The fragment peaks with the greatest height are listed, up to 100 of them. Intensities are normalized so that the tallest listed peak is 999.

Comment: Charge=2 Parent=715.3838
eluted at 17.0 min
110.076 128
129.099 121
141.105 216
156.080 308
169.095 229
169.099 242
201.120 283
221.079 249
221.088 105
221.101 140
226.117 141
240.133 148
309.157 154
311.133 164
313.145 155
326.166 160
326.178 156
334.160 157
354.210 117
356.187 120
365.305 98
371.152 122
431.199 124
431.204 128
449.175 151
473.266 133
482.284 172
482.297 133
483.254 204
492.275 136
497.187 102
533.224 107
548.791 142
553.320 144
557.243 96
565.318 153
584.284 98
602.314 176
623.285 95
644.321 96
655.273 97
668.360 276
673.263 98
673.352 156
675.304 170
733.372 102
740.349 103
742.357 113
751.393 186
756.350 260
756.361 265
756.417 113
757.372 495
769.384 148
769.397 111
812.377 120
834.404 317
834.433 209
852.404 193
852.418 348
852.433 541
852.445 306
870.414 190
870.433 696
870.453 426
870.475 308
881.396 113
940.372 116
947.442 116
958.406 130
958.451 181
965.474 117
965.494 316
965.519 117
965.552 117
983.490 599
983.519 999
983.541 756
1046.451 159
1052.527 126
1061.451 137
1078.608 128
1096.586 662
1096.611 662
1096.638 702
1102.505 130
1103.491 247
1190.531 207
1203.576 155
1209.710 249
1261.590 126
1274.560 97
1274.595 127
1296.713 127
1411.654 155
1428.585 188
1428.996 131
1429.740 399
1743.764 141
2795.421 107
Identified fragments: 221.079 -> y2 | 226.117 -> b3 | 326.166 -> b8-NH3++ | 334.160 -> y3 | 354.210 -> b4 | 482.284 -> b6 | 483.254 -> b11-H2O++ | 492.275 -> b11++ | 548.791 -> b12++ | 553.320 -> b7 | 668.360 -> b8 | 751.393 -> b9-H2O | 769.384 -> b9 | 852.418 -> b10-H2O | 870.433 -> b10 | 965.494 -> b11-H2O | 983.519 -> b11 | 1078.608 -> b12-H2O | 1096.611 -> b12 | 1209.710 -> b13 | 1296.713 -> b14 | 1429.740 -> parent
Top hit: GPAKGAADTTIILSD [99%]
PTMs: none; Molecular formula: C61H104N16O23; Calculated mass: 1428.7460 Da; Explained intensity: 29%; Cleavages seen: 11 of 14; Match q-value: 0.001; Organism: Homo sapiens; Observed mass: 1428.753 Da

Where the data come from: The sample was prepared from Homo sapiens. Which protease was used? None; the peptides were measured undigested. Measured on TripleTOF 5600.